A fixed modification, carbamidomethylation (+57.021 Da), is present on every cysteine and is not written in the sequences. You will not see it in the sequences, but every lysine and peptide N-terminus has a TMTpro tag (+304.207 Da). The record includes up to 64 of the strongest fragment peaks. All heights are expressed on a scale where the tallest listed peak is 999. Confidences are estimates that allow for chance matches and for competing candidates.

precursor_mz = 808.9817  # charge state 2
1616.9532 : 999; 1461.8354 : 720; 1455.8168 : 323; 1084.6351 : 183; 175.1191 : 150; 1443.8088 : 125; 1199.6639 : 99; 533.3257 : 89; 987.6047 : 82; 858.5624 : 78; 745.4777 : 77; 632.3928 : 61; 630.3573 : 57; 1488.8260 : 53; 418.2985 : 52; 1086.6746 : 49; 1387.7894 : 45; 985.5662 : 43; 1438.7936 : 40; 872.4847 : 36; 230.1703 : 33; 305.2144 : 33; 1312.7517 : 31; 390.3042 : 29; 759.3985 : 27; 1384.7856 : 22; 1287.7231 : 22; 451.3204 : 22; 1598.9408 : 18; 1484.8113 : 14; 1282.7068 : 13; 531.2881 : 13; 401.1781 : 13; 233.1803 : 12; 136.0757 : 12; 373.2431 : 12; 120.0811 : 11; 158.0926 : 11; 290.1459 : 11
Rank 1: IDVLLEVLQDR
Confidence: confident, 99%
Formula: C66[13C]7H126N16[15N]2O22; Mass error: +1.2 ppm; Explained intensity: 59%; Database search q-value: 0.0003; Protein: LOW QUALITY PROTEIN: coiled-coil domain-containing protein 141 (CCDC141, A0A9F2N2T5); Stretches of unproven order: L8-Q9
Peak assignments: 158.0926 y1-NH3 | 175.1191 y1 | 290.1459 y2 | 305.2144 tag ion | 390.3042 a1 | 401.1781 y3-NH3 | 418.2985 b1 | 531.2881 y4 | 533.3257 b2 | 630.3573 y5 | 632.3928 b3 | 745.4777 b4 | 759.3985 y6 | 858.5624 b5 | 872.4847 y7 | 985.5662 y8 | 987.6047 b6 | 1084.6351 y9 | 1086.6746 b7 | 1199.6639 y10 | 1616.9532 precursor

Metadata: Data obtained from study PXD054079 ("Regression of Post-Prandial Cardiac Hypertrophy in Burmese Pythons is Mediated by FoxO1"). The sample was taken from Python bivittatus. Sample details: material: heart ventricle tissue; mixed: pooled feeding timepoints (TMT multiplex). The peptides come from proteins digested with trypsin. Data were collected on Q Exactive HF-X. Processing: isotope clusters collapsed and converted to charge 1; other peaks left as measured.